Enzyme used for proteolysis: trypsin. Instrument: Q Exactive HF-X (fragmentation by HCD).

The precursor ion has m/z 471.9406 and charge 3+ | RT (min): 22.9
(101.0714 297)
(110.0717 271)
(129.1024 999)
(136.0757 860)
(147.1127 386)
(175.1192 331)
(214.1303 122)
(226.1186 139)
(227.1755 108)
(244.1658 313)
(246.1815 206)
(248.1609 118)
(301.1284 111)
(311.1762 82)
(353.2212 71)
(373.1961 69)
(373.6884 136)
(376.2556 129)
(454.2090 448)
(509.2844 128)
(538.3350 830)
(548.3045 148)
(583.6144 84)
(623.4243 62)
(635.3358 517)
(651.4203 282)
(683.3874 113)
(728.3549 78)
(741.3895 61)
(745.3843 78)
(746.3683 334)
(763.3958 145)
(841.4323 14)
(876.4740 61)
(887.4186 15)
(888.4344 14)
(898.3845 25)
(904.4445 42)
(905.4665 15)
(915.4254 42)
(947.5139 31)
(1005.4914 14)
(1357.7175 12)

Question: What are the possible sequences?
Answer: KGPALAIQSGDKTK (0.99)

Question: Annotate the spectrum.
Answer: 101.0714 is Q immonium | 129.1024 is y1-H2O | 147.1127 is y1 | 226.1186 is GPA internal | 248.1609 is y2 | 353.2212 is PALA internal | 373.1961 is y7-H2O^2 | 373.6884 is y7-NH3^2 | 376.2556 is y3 | 538.3350 is b6 | 548.3045 is y5 | 623.4243 is a7 | 635.3358 is y6 | 651.4203 is b7 | 745.3843 is y7-H2O | 746.3683 is y7-NH3 | 763.3958 is y7 | 876.4740 is y8 | 947.5139 is y9

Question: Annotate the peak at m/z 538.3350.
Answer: Assignment for m/z 538.3350: b6, i.e. the first 6 residues (KGPALA), charge 1+.

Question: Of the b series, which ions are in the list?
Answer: b6 and b7.

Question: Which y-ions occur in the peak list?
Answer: y1, y2, y3, y5, y6, y7, y8 and y9.